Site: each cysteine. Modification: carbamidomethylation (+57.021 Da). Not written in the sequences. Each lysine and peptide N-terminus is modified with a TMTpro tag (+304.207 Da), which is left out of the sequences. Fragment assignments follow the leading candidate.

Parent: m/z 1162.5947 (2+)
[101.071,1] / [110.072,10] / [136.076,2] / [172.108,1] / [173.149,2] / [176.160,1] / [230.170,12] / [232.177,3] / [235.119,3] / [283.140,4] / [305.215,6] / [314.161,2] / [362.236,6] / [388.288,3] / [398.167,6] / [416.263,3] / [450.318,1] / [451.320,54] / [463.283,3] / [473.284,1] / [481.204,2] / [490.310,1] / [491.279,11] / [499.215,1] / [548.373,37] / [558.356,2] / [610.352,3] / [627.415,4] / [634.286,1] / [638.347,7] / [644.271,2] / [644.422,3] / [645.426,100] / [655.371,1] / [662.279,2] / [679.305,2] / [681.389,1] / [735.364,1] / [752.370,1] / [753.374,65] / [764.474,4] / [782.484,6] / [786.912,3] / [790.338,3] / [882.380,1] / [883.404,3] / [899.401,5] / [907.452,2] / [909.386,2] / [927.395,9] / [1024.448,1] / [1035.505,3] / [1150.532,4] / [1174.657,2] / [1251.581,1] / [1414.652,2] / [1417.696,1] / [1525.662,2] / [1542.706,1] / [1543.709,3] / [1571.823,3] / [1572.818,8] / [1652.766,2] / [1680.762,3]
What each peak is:
- y3, 645.426
- b4, 753.374
- y1, 451.320
- y2, 548.373
- b2, 491.279
- H immonium, 110.072
- b3, 638.347
- y4, 782.484
- whole tag, 305.215
- DPGQ internal, 398.167
- b1, 362.236
- y3-H2O, 627.415
- PGQ internal, 283.140
- b8, 1150.532
- y4-H2O, 764.474
- a3, 610.352
- y11, 1571.823
- b7, 1035.505
- a2, 463.283
- HP internal, 235.119
- Y immonium, 136.076
- b10, 1414.652
- b6, 907.452
- y7, 1174.657
- PGQDTY internal, 662.279
- b11, 1542.706
- PGQDT internal, 499.215
- b4-H2O, 735.364
- b9, 1251.581
- Q immonium, 101.071
Top candidate: GEFDPGQDTYQHPPK
ID confidence: firm, 99%
Other possibilities: none close
Formula: C92[13C]14H156N22[15N]4O32 | Protein match: Aconitate hydratase, mitochondrial (ACO2, Q99798) | Position in protein: 535-549 | Species: Homo sapiens | Observed mass: 2323.175 Da | Order not fixed by the main ion series: P5-G6

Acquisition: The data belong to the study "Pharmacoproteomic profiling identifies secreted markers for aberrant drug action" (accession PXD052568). The sample was prepared from Homo sapiens. The protein sample was treated with trypsin for digestion.